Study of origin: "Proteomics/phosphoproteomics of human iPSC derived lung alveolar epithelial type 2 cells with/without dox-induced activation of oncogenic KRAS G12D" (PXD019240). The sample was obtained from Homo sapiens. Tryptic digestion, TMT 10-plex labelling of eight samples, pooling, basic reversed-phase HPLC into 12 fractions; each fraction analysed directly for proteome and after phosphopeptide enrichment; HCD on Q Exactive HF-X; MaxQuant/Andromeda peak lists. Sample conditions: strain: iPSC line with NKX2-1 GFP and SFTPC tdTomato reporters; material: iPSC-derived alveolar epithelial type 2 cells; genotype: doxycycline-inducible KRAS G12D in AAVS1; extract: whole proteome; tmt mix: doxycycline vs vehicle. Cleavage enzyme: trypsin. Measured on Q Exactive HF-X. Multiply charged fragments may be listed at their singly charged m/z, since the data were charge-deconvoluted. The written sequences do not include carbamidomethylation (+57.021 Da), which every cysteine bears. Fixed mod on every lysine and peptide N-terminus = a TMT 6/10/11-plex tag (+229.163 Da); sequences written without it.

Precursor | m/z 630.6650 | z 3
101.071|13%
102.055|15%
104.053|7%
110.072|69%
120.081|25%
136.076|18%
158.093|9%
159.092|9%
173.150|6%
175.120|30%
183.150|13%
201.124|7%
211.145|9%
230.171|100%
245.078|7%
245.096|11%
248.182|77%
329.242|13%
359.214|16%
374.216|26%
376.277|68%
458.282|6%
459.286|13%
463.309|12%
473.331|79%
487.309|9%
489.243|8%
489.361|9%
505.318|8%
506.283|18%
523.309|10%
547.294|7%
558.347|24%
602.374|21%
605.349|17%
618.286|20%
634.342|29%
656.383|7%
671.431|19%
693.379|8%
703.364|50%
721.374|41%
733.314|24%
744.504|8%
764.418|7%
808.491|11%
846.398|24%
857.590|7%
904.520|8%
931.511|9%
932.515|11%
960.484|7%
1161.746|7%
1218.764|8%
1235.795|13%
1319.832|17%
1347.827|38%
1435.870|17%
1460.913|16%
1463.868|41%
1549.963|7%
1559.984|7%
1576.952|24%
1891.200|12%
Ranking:
- EFQSPLILDEDQAR: 99%
Formula: C80[13C]4H133N20[15N]O28
Monoisotopic mass: 1888.9733 Da
Error: -0.1 ppm
Explained intensity: 36%
Bond coverage: 11 of 13
Species: Homo sapiens
Neutral mass: 1888.973 Da
Marked peaks:
m/z 101.07: imm Q
m/z 102.06: imm E
m/z 120.08: imm F
m/z 158.09: y1-17
m/z 175.12: y1
m/z 230.17: tag ion
m/z 359.21: b1
m/z 374.22: y3
m/z 489.24: y4
m/z 506.28: b2
m/z 618.29: y5
m/z 634.34: b3
m/z 693.38: a4
m/z 703.36: b4-18
m/z 721.37: b4
m/z 733.31: y6
m/z 846.40: y7
m/z 931.51: b6